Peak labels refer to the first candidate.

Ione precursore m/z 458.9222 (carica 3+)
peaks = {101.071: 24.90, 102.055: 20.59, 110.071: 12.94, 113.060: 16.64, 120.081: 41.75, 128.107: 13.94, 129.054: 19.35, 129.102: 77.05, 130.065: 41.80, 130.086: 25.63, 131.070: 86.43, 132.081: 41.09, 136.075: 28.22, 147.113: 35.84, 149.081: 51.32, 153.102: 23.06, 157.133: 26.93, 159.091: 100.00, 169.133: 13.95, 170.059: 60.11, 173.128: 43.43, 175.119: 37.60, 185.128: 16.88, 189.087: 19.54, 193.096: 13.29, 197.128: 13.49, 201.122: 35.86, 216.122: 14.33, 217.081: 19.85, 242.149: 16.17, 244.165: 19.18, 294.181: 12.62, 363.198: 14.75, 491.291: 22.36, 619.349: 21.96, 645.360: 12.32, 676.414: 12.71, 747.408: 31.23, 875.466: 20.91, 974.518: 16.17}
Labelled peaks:
175.119: y1
363.198: y3
491.291: y4
619.349: y5
747.408: y6
875.466: y7
101.071: imm(Q)
159.091: imm(W)
ID: WSLLQQQKTSR, 0.99
Modifications: none
Cleavages seen: 6 of 10
Protein: Keratin, type II cytoskeletal 8 (Krt8, P11679)
Position in protein: 129-139
Order taken from the database: W1-L4, T9-S10

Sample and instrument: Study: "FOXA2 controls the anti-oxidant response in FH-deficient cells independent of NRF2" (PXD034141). Source organism: Mus musculus. The protein sample was treated with trypsin for digestion. Peptides were fragmented with HCD and the spectra were recorded on Q Exactive HF.